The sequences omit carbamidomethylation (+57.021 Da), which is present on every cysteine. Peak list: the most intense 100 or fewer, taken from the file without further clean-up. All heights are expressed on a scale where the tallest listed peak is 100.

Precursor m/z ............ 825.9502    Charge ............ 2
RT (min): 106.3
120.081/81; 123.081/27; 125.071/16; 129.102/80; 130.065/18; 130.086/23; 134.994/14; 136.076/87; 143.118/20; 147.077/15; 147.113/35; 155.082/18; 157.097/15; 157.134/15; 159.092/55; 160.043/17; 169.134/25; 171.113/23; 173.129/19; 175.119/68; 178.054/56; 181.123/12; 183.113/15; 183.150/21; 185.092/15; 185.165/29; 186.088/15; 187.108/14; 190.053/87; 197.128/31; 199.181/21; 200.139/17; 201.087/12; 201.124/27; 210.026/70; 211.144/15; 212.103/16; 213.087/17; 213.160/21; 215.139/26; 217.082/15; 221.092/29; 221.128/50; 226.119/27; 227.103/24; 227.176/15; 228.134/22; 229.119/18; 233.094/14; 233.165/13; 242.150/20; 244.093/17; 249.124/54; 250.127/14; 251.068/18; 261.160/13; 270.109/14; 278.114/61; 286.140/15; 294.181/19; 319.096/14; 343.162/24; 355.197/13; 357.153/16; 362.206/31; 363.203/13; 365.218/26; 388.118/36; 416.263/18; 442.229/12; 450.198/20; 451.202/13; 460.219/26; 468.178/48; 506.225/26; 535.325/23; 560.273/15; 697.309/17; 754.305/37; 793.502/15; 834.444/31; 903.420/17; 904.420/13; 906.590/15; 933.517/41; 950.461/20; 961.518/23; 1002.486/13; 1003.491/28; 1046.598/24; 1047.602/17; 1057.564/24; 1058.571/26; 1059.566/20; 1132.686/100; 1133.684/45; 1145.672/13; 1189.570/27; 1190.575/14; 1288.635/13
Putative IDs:
1) YGGIDVLVNNAGIAFK	tentative, 50%
2) YGGLDVLVNNAGIAFK	tentative, 50%
Precursor neutral mass: 1649.886 Da
Peak assignments (best match):
mz,ion
147.113,y1
294.181,y2
365.218,y3
535.325,y5
834.444,y8
933.517,y9
1046.598,y10
1145.672,y11
221.092,b2
278.114,b3
506.225,b5
129.102,y1-H2O
130.086,y1-NH3
228.134,internal GGI
242.150,internal AGI
286.140,internal GID
343.162,internal GGID
357.153,internal NNAG
120.081,imm(F)
136.076,imm(Y)
1047.602,y10 M+1

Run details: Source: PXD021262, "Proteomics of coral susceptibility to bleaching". Experimental condition: organism: Montipora capitata; material: coral tissue and skeletal matrix. Digestion was done with trypsin. Acquisition: HCD on Q Exactive.